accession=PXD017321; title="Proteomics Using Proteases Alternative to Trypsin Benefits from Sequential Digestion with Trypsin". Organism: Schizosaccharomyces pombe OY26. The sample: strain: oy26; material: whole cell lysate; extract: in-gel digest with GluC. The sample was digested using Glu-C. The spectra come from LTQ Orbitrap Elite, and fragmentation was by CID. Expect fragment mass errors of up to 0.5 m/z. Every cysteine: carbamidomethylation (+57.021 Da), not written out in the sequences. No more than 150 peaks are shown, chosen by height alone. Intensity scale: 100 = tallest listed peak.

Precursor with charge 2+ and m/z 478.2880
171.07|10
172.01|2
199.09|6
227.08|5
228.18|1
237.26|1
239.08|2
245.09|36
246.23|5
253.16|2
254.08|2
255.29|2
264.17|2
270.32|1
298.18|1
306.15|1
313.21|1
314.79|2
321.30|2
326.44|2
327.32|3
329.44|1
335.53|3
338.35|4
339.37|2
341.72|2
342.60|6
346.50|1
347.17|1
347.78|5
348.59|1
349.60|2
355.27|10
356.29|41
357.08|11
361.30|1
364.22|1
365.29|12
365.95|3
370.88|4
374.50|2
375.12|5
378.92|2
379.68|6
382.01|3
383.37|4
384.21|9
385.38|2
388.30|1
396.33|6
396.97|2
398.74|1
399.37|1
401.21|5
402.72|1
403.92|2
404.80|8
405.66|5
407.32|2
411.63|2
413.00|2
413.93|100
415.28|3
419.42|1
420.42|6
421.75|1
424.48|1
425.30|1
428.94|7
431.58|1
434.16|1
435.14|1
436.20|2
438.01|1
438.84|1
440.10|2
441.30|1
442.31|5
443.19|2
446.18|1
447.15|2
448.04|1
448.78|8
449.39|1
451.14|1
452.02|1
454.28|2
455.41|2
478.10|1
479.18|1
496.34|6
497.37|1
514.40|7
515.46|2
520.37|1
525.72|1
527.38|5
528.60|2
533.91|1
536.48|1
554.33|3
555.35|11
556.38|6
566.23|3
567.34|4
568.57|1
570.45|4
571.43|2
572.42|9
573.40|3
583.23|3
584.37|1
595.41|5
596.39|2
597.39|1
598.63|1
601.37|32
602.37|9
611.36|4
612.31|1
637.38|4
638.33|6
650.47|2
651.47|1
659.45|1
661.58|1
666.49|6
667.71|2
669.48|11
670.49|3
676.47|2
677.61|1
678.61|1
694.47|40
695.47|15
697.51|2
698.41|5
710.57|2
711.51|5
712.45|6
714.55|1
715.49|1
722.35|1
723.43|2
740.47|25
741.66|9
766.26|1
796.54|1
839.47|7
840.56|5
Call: VVRSLRPE
Estimated confidence: 99%
Modifications: none; Elemental formula: C41H74N14O12; Calculated monoisotopic mass: 954.5611 Da; Explained intensity: 43%; Cleavages seen: 6 of 7; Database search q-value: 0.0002; Neutral mass: 954.561 Da
Peaks accounted for:
mz,ion
356.29,b6++
694.47,b6-NH3
245.09,y2
601.37,y5
740.47,y6-NH3
695.47,b6-NH3 isotope
555.35,b5
171.07,a2
355.27,b3
384.21,y3-NH3
741.66,y6-NH3 isotope
602.37,y5 isotope
404.80,b7++
839.47,y7-NH3
514.40,y4
199.09,b2
496.34,y4-H2O
401.21,y3
527.38,a5
442.31,b4
711.51,b6
840.56,y7-NH3 isotope
227.08,y2-H2O
327.32,a3
515.46,y4 isotope
385.38,y3-NH3 isotope
497.37,y4-H2O isotope